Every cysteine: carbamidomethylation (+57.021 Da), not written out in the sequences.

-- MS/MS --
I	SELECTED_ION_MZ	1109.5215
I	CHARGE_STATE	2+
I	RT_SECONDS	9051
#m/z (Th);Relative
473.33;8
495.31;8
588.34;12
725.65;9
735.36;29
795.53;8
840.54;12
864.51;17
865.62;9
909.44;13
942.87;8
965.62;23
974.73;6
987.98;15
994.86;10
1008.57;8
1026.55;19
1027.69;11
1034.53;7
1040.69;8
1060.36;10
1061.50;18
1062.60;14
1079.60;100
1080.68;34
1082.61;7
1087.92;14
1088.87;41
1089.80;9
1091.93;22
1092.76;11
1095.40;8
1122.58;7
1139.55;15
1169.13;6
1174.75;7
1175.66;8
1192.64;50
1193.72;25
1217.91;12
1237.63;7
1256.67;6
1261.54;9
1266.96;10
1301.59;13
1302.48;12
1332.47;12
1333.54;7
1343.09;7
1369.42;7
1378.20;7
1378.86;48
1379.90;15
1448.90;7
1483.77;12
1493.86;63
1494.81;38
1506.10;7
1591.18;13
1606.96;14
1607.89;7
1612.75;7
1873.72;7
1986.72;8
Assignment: VSFDYIDWINTEFDQLGR (prob. 0.95); else VSFDYIDWLNTEFDQLGR (prob. 0.05)
I/L variants: identical fragment masses.
Modifications: none
Elemental formula: C102H144N24O32
Calculated mass: 2217.0378 Da
Intensity explained: 66%
Bond coverage: 12 of 17
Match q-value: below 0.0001
Precursor neutral mass: 2217.028 Da
Fragment annotation for the first candidate:
473.33	y4
588.34	y5
735.36	y6
864.51	y7
965.62	y8
1079.60	y9
1192.64	y10
1378.86	y11
1493.86	y12
1606.96	y13
1060.36	y17 2+
725.65	b6
840.54	b7
1026.55	b8
1139.55	b9
1483.77	b12
1873.72	b15
1061.50	y9-H2O
1174.75	y10-H2O
1175.66	y10-NH3
1008.57	b8-H2O
1122.58	b9-NH3
1612.75	b13-H2O
865.62	y7 isotope
1027.69	b8 isotope
1062.60	y9-H2O isotope
1080.68	y9 isotope
1193.72	y10 isotope
1379.90	y11 isotope
1494.81	y12 isotope
1607.89	y13 isotope

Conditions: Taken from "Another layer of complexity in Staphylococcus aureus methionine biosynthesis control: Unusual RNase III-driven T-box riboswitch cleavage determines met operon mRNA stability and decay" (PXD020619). The sample was taken from Staphylococcus aureus subsp. aureus str. Newman. Conditions of this sample: strain: Newman; material: cells; medium: chemically defined medium without methionine; treatment: methionine addition after methionine deprivation; dose: 10 mM methionine; time: 240 min after methionine addition; method: Orbitrap Elite, label-free. Digestion protease: trypsin. The method of fragmentation was CID. Fragment tolerance: 0.5 m/z.